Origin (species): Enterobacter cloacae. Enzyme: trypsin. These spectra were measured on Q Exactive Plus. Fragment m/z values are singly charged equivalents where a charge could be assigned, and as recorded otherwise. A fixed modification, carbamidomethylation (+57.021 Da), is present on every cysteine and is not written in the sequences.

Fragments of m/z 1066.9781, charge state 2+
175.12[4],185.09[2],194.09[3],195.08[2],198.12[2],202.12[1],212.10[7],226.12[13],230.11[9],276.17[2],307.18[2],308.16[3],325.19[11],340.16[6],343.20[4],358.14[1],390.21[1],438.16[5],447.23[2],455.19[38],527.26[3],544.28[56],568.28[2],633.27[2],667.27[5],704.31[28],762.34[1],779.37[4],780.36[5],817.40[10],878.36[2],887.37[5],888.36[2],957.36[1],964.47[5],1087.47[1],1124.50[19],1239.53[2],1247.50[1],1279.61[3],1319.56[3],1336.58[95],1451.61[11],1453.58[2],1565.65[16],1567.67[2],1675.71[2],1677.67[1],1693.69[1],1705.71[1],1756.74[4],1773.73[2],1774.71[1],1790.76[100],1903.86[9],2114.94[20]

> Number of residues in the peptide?
Residue count: 18.

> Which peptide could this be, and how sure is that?
QTLPQNDPDCFLCPGNTR
Reliability: 99%

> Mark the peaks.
{"175.12": "y1", "198.12": "int. PQ-CO", "202.12": "a2", "212.10": "b2-H2O", "226.12": "int. PQ", "230.11": "b2", "276.17": "y2", "325.19": "b3-H2O", "340.16": "int. PQN", "343.20": "b3", "358.14": "int. QND", "390.21": "y3", "447.23": "y4", "455.19": "int. PQND", "527.26": "y5-NH3", "544.28": "y5", "633.27": "int. PDCFL", "667.27": "int. PQNDPD", "704.31": "y6", "779.37": "b7-H2O", "817.40": "y7", "887.37": "y15-NH3^2", "964.47": "y8", "1124.50": "y9", "1239.53": "y10", "1319.56": "y11-NH3", "1336.58": "y11", "1451.61": "y12", "1565.65": "y13", "1675.71": "y14-H2O", "1693.69": "y14", "1773.73": "y15-NH3", "1790.76": "y15", "1903.86": "y16"}

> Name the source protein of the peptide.
Galactose-1-phosphate uridylyltransferase (galT, A0A7H8UJX6), residues 43 to 60.

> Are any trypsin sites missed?
Zero missed sites.

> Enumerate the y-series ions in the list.
y1, y2, y3, y4, y5, y6, y7, y8, y9, y10, y11, y12, y13, y14, y15 and y16.